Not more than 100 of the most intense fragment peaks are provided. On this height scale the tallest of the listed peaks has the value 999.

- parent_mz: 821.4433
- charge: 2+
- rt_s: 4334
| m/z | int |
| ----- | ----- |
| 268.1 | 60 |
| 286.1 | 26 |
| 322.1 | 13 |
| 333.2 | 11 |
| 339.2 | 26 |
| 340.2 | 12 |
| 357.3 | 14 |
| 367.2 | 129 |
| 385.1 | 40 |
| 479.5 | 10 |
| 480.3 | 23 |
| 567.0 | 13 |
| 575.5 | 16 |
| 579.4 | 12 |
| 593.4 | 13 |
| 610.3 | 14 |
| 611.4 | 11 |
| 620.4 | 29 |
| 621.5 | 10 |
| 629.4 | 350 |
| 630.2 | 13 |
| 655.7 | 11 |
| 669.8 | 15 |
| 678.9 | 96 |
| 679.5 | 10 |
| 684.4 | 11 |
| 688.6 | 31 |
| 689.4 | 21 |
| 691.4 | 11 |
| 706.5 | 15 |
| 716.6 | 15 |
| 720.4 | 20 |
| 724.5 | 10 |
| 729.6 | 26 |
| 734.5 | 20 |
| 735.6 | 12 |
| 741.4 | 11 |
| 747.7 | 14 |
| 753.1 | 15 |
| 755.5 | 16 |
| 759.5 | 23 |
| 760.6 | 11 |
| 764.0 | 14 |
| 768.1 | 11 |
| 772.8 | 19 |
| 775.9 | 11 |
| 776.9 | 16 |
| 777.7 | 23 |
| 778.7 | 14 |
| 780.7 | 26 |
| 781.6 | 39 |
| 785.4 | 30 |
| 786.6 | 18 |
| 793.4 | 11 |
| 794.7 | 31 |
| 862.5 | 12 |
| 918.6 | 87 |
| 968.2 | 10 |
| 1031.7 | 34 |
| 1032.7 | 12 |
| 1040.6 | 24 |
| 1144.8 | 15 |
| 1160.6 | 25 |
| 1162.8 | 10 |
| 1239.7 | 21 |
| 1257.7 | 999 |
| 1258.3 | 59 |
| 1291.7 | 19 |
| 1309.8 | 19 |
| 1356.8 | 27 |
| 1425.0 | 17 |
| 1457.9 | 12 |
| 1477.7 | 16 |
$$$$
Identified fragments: 480.3: y4 | 918.6: y8 | 1031.7: y9 | 1160.6: y10 | 1257.7: y11 | 629.4: y11^2 | 1356.8: y12 | 678.9: y12^2 | 729.6: y13^2 | 286.1: b3 | 1239.7: y11-H2O | 620.4: y11-H2O^2 | 268.1: b3-H2O | 367.2: b4-H2O | 1032.7: y9 isotope
Match: ALTVPELT[Dehydrated]QQVFDAK
Assignment confidence: 80%
Also possible: none of these (confidence 20%)
Observed mass: 1640.872 Da

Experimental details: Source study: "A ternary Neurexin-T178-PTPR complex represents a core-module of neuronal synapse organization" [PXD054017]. The study covers Mus musculus and Rattus norvegicus. Sample conditions: material: brain membrane fraction; treatment: affinity purification with anti-CAC1A; method: Orbitrap Elite, CID top10. Digestion protease: trypsin. The fragmentation method was CID. Fragment masses are of low resolution, good to about 0.5 m/z.